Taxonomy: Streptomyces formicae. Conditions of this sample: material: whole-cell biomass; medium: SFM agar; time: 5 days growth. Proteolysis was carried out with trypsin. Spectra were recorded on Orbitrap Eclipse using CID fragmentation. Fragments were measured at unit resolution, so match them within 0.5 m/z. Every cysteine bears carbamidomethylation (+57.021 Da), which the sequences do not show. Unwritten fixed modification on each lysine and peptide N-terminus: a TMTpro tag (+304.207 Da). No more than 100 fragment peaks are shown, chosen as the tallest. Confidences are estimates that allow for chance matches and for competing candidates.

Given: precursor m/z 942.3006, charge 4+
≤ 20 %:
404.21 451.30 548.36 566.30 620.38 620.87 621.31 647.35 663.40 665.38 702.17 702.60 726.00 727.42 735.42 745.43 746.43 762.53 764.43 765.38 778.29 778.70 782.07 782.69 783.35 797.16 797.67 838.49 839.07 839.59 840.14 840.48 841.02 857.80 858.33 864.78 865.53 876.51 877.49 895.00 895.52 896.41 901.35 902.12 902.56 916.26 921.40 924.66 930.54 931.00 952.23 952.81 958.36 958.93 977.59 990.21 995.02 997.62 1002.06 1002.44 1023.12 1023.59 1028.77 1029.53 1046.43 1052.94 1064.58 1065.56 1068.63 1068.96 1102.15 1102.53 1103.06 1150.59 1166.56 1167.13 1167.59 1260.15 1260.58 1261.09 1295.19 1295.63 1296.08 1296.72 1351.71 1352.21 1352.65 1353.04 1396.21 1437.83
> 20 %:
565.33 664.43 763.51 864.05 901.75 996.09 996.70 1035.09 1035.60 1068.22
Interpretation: VMQSGKPLLIIAEDVEGEALSTLVVNK (prob. 99%)
Modified residues: only the fixed ones | Share of listed intensity explained: 27% | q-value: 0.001
Marked peaks:
* 451.30 = y1
* 565.33 = y2
* 566.30 = y2 13C
* 620.38 = b6(2+)
* 663.40 = b3
* 664.43 = y3
* 665.38 = y3 13C
* 763.51 = y4
* 764.43 = y4 13C
* 782.07 = b9(2+)
* 876.51 = y5
* 877.49 = y5 13C
* 895.52 = b11(2+)
* 977.59 = y6
* 1035.60 = y24(3+)
* 1064.58 = y7
* 1065.56 = y7 13C
* 1102.15 = b15(2+)
* 1167.13 = b16(2+)